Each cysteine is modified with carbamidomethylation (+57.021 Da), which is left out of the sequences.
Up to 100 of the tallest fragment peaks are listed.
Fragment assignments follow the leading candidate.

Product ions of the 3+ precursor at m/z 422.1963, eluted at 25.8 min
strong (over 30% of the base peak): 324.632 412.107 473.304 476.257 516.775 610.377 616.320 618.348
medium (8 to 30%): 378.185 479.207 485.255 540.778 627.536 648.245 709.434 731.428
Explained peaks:
| m/z | ion |
|---|---|
| 473.30 | y4 |
| 476.26 | y8-H2O++ |
| 485.26 | y8++ |
| 540.78 | y9-NH3++ |
| 610.38 | y5 |
| 709.43 | y6 |
Best match: S[Phospho]QEMVHLVNK, fairly confident
Mods: phosphorylation on S1; Monoisotopic mass: 1263.5683 Da; Precursor error: -0.9 ppm; Matched intensity: 43%; Cleavages seen: 4 of 9; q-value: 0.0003; Protein match: CD44 antigen (CD44, P16070)

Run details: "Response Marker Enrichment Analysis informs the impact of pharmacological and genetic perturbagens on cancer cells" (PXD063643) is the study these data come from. Source organism: Homo sapiens. Sample details: strain: P31/FUJ; material: acute myeloid leukaemia cell line cells; health: acute myeloid leukaemia; extract: phosphopeptide enrichment (TiO2). Enzyme used for proteolysis: trypsin. Run on Q Exactive.